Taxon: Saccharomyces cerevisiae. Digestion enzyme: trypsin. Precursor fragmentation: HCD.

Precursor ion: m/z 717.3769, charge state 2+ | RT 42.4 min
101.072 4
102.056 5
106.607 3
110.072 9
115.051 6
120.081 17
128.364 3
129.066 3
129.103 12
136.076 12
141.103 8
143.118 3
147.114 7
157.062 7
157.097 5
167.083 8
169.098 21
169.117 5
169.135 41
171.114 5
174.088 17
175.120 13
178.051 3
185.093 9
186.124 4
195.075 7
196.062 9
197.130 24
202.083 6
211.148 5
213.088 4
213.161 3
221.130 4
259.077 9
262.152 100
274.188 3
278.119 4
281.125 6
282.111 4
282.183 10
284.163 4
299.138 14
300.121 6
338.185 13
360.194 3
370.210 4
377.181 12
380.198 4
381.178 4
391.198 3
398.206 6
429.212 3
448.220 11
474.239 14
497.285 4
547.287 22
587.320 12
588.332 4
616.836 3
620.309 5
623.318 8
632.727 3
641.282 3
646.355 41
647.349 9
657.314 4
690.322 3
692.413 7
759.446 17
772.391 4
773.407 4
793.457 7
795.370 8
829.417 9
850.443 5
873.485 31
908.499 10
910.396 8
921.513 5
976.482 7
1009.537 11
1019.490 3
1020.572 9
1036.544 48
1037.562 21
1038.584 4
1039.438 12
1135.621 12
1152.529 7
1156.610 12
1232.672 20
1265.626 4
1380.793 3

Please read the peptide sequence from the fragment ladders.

In neutral form, the 2+ precursor at m/z 717.3769 has a mass of 1432.739 Da.

y series, read from the C-terminus, beginning at water plus a proton (19.018):
y1 175.120: +156.102 = R
y2 262.152: +87.032 = S
y3 377.181: +115.029 = possibly D
y4 448.220: +71.039 = A
y5 547.287: +99.067 = V
y6 646.355: +99.068 = V
y7 759.446: +113.091 = L/I
y8 873.485: +114.039 = N
y9 1036.544: +163.059 = Y
y10 1135.621: +99.077 = V
y11 1232.672: +97.051 = P
End of the y ladder to MH+: 201.07 = possibly N + S

b ladder (N-terminus first), start = proton (1.007):
b2 202.083: +201.076 = possibly N + S
b3 299.138: +97.055 = P
b4 398.206: +99.068 = V

That gives {201.076}PVYNLVVA{115.029}SR; these steps do not settle the rest. I and L are not distinguished.

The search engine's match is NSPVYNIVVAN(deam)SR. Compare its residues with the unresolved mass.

201.076 Da is NS, whose residues add up to 201.075.
115.029 Da is N(deam), whose residues add up to 115.027.
Whole peptide: calculated 1432.731 Da, measured 1432.739.

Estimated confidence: 0.99
Marked peaks: 136.076 is Imm-Y, 143.118 is int(VA-CO), 157.097 is int(SP-CO), 167.083 is int(SP-H2O), 169.135 is int(PV-CO), 171.114 is int(VA), 174.088 is a(2), 175.120 is y(1), 185.093 is int(SP), 197.130 is int(PV), 202.083 is b(2), 213.161 is int(IV), 262.152 is y(2), 281.125 is b(3)-H2O, 282.111 is b(3)-NH3, 284.163 is int(SPV), 299.138 is b(3), 360.194 is int(PVY), 370.210 is a(4), 377.181 is y(3), 380.198 is b(4)-H2O, 381.178 is b(4)-NH3, 391.198 is int(YNI), 398.206 is b(4), 448.220 is y(4), 474.239 is int(PVYN), 547.287 is y(5), 587.320 is int(PVYNI), 616.836 is y(11) 2+, 646.355 is y(6), 759.446 is y(7), 873.485 is y(8), 1036.544 is y(9), 1135.621 is y(10), 1232.672 is y(11)